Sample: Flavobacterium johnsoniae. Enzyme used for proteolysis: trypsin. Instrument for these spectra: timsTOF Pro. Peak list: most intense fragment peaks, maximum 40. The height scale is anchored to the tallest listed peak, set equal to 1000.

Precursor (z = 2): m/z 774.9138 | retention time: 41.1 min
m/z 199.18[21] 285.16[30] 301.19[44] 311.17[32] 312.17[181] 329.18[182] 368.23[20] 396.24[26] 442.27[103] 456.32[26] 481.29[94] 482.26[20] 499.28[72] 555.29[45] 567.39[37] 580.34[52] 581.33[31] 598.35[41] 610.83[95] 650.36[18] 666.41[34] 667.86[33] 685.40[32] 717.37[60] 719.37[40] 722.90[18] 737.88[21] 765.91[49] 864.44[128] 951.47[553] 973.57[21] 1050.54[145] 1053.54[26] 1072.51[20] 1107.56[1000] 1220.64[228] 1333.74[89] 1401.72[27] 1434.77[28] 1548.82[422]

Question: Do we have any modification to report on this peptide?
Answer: No modification to report.

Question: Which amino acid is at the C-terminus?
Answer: Arginine, written R.

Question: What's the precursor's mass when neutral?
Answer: 1547.813 Da, the result of (m/z minus 1.00728) times 2.

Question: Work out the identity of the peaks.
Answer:
- a3+, 301.19
- b3-H2O+, 311.17
- b3+, 329.18
- b4+, 442.27
- b5-NH3+, 482.26
- b5+, 499.28
- b6-NH3+, 581.33
- b6+, 598.35
- y10++, 610.83
- b7+, 685.40
- y5+, 717.37
- precursor-H2O++, 765.91
- y6+, 864.44
- y7+, 951.47
- y8+, 1050.54
- y9+, 1107.56
- y10+, 1220.64
- y11+, 1333.74
- y12+, 1434.77
- precursor+, 1548.82

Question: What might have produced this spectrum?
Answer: {"NTLIGVSFYELHR": "99%"}

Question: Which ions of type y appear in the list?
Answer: y5, y6, y7, y8, y9, y10, y11 and y12.

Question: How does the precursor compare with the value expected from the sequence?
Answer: The deviation from the calculated m/z of 774.9121 is +2.2 ppm.